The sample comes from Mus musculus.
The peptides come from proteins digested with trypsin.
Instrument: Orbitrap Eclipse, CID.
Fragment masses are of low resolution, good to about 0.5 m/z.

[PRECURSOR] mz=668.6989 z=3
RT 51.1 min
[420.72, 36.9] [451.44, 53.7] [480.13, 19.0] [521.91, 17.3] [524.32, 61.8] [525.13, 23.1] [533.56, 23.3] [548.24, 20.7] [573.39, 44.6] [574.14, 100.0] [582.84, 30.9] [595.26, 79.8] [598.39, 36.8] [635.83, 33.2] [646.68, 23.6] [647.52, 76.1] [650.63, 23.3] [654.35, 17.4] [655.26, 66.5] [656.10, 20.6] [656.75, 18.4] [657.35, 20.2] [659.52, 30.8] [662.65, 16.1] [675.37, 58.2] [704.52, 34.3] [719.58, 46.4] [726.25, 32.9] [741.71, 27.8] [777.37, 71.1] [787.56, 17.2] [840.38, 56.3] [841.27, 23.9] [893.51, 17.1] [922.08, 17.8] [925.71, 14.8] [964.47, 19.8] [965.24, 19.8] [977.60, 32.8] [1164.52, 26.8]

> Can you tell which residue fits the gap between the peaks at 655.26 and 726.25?
Observed difference: 70.99. Matching residue: alanine (A). Residue mass: 71.04.

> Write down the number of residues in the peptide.
Residue count: 13.

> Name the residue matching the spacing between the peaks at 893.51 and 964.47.
The residue matching the gap of 70.96 is alanine (A), residue mass 71.04.

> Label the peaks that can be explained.
420.72,y5++
451.44,y1
524.32,b7-H2O++
533.56,b7++
582.84,b8++
598.39,y2
655.26,y3
656.10,y3 13C
657.35,b3-H2O
662.65,precursor-H2O+++
675.37,b3 or b10++
726.25,y4
777.37,b12++
840.38,y5
841.27,y5 13C
893.51,b5
964.47,b6
1164.52,b8

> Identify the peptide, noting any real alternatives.
#1 [+304.2071]-QQNAFATVNAGM[+15.9949]K[+304.2071] (99%)